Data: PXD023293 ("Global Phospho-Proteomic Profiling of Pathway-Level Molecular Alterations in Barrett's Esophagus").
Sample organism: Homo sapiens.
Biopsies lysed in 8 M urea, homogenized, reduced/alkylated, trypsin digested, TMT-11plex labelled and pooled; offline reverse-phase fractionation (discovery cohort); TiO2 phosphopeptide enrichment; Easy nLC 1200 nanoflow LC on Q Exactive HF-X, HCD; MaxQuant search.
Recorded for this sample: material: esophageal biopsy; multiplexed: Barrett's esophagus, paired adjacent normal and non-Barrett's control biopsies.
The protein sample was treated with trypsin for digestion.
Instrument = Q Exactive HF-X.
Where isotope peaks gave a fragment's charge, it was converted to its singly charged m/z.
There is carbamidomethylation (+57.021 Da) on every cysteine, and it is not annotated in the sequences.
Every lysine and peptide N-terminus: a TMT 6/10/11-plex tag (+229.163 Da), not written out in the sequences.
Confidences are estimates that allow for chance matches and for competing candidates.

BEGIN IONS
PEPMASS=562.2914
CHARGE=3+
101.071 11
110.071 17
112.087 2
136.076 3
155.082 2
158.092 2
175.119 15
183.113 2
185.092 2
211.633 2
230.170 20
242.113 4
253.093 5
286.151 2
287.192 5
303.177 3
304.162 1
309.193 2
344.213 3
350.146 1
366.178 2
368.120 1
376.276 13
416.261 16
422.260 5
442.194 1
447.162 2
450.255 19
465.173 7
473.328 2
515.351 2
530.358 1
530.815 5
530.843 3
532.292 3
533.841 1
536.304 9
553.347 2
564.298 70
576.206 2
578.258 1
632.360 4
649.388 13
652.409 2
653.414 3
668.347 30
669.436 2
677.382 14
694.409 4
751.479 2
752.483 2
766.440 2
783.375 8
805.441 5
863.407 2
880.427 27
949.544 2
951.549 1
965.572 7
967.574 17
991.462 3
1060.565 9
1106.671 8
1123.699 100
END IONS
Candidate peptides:
- GYNLQPDHDIQR | 0.99
Modified residues: only the fixed ones
Elemental formula: C70[13C]4H114N21[15N]O23
Calculated mass: 1683.8532 Da
Precursor mass error: -0.5 ppm
Cleavages seen: 10 of 11
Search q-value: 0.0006
Measured neutral mass: 1683.852 Da
Stretches of unproven order: H8-D9
Labelled peaks: [(175.119, "y1 +R"), (303.177, "y2 +Q"), (416.261, "y3 +I"), (668.347, "y5 +HD"), (783.375, "y6 +D"), (880.427, "y7 +P"), (287.192, "b1 +G"), (450.255, "b2 +Y"), (564.298, "b3 +N"), (677.382, "b4 +L"), (805.441, "b5 +Q"), (158.092, "y1-NH3"), (286.151, "y2-NH3"), (863.407, "y7-NH3"), (991.462, "y8-NH3"), (422.260, "a2"), (536.304, "a3"), (649.388, "a4"), (253.093, "int DH"), (350.146, "int PDH"), (366.178, "int HDI"), (368.120, "int DHD"), (465.173, "int PDHD"), (578.258, "int PDHDI"), (101.071, "Q immonium"), (110.071, "H immonium"), (112.087, "R-NH3 immonium"), (136.076, "Y immonium"), (230.170, "whole tag")]